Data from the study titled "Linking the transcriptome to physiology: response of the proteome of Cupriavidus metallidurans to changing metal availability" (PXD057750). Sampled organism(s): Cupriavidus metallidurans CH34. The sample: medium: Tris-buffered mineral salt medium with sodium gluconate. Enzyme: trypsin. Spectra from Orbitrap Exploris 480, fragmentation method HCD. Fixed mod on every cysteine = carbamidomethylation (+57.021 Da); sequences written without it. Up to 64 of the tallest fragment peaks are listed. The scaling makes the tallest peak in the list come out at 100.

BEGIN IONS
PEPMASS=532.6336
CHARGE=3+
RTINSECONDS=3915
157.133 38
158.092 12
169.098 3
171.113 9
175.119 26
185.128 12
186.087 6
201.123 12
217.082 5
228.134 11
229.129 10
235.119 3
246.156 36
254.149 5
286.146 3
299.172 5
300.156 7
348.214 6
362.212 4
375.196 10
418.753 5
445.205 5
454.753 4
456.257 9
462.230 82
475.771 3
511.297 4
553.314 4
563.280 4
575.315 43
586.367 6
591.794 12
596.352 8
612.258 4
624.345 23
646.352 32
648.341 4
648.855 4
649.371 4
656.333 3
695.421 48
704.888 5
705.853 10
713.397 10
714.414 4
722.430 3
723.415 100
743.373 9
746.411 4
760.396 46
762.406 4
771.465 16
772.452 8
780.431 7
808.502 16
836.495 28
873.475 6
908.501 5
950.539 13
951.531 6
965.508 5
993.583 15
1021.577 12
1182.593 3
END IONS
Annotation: 723.415 [b7]; 462.230 [y4]; 695.421 [a7]; 760.396 [y7]; 575.315 [y5]; 157.133 [int AI-CO]; 246.156 [y2]; 646.352 [y6]; 836.495 [b8]; 175.119 [y1]; 624.345 [b6]; 808.502 [a8]; 993.583 [a10]; 950.539 [b9]; 201.123 [int IS]; 158.092 [y1-NH3]; 1021.577 [b10]; 185.128 [int AI]; 228.134 [int IN]; 229.129 [y2-NH3]; 375.196 [y3]; 713.397 [y13++]; 456.257 [b4]; 171.113 [b2]; 743.373 [y7-NH3]; 596.352 [a6]; 300.156 [b3]; 186.087 [int NA]; 873.475 [y8]; 217.082 [int SE]; 299.172 [int INA]; 418.753 [b8++]; 704.888 [y13-NH3++]; 445.205 [y4-NH3]; 511.297 [b10++]; 362.212 [b7++]; 553.314 [b5]; 475.771 [b9++]; 169.098 [int PA]
Candidate sequences: {"AVERPAVINAISEAR": "almost certain, 99%"}
Modified residues: none | Theoretical neutral mass: 1594.8791 Da | Intensity explained: 84% | Protein match: Transcription elongation factor GreA (greA, Q1LLA5) | Taxon: Cupriavidus metallidurans | Observed mass: 1594.879 Da | Order taken from the database: A1-V2